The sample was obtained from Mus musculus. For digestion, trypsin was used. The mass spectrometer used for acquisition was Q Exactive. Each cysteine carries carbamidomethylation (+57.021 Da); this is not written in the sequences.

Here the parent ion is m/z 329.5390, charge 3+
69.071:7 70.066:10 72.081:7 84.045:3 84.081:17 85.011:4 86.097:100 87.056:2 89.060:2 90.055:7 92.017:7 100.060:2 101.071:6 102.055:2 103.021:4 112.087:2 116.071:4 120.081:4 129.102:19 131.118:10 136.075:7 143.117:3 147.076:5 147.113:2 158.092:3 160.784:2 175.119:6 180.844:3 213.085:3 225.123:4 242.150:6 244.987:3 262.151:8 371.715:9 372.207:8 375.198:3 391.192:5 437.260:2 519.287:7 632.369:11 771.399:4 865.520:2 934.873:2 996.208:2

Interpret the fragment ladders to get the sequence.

Precursor m/z 329.5390, charge 3+, neutral mass 985.595 Da.

Take water plus a proton (19.018) as the start and read the y series from the C-terminus:
y1 175.119: +156.101 = R
y2 262.151: +87.032 = S
y3 391.192: +129.041 = E
y4 519.287: +128.095 = K
y5 632.369: +113.082 = L/I
From the last y ion up to MH+: 354.23 = a gap, left open

So far the sequence reads <354.23>LKESR, with masses in place of the unread parts. Read L as L or I.

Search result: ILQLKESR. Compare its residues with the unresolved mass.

354.23 Da is ILQ, whose residues add up to 354.227.
Whole peptide: calculated 985.592 Da, measured 985.595.

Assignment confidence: 98%
Assignments: [(84.045, "imm(E-H2O)"), (84.081, "imm(K-NH3)"), (86.097, "imm(L/I)"), (101.071, "imm(Q)"), (102.055, "imm(E)"), (112.087, "imm(R-NH3)"), (158.092, "y1-NH3"), (175.119, "y1"), (242.150, "int. LQ"), (262.151, "y2"), (371.715, "y6-H2O^2"), (372.207, "y6-NH3^2"), (391.192, "y3"), (437.260, "y7^2"), (519.287, "y4"), (632.369, "y5")]